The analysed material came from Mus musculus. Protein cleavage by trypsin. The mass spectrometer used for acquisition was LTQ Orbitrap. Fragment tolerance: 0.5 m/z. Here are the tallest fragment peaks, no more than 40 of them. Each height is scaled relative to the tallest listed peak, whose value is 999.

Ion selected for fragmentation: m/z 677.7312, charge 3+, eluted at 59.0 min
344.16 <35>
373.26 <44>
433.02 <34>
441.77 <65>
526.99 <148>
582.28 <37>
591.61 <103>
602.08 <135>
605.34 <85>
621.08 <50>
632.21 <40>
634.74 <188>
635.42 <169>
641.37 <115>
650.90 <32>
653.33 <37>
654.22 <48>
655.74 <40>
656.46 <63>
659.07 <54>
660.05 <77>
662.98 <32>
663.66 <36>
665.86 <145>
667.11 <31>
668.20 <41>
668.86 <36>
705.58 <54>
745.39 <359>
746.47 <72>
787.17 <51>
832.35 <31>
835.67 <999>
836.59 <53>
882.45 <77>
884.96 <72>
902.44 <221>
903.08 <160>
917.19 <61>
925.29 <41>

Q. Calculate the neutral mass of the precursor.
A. Mass (neutral) 2030.172 Da, computed as (m/z − 1.00728) × 3.

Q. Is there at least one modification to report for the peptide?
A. Yes, namely a heavy SILAC label on K3 and a heavy SILAC label on R17.

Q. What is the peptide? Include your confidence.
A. QVK[+6.0201]PYVEEGLHPQIIIR[+6.0201]
Est. probability: 99%
Alternatives: none

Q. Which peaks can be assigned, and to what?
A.
835.67	y14++
745.39	y6+
902.44	y15++
526.99	y9++
602.08	y15+++
591.61	y10++
605.34	b5-NH3+
882.45	y7+
746.47	y6+ iso1
705.58	y12++
787.17	y13++

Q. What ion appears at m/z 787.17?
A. The signal at m/z 787.17 corresponds to y13++, namely the last 13 residues (YVEEGLHPQIIIR), charge 2+.